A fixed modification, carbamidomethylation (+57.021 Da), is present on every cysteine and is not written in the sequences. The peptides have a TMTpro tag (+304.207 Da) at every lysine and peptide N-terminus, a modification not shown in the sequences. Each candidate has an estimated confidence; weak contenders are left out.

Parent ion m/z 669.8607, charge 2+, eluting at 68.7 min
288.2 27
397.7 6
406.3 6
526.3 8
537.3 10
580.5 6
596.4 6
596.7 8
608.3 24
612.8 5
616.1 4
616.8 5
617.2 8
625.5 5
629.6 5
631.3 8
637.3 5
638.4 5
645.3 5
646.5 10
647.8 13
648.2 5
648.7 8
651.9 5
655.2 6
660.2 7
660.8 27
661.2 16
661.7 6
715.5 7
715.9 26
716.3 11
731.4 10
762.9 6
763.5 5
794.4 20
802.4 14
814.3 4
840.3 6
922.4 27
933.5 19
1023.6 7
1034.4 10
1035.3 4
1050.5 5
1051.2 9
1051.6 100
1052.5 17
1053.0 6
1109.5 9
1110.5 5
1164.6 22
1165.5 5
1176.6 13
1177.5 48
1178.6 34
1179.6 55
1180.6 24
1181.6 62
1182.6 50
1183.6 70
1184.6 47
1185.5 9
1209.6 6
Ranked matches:
- TMAWQEIR (0.99)
Modifications: only the fixed ones; Calculated mass: 1337.7086 Da; Precursor mass error: -1.3 ppm; Share of listed intensity explained: 34%
Ion assignments:
- 1051.6: b6
- 922.4: b5
- 660.8: prec-H2O++
- 288.2: y2
- 608.3: b3
- 1164.6: b7
- 794.4: b4
- 933.5: y7
- 1052.5: b6 13C
- 802.4: y6
- 537.3: b2
- 731.4: y5
- 1034.4: b6-NH3
- 1023.6: a6
- 406.3: b1
- 1165.5: b7 13C
- 1035.3: b6-NH3 13C

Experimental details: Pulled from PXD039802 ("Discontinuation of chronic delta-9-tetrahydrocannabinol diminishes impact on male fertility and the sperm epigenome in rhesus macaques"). Sampled organism(s): Macaca mulatta. Recorded for this sample: run type: fraction series; material: seminal fluid; mixed conditions: pre-THC, moderate THC, heavy THC and post-discontinuation samples plus pooled reference. The proteins were cleaved with trypsin. Analysis was carried out on Orbitrap Fusion. Fragment m/z values are accurate only to about 0.5.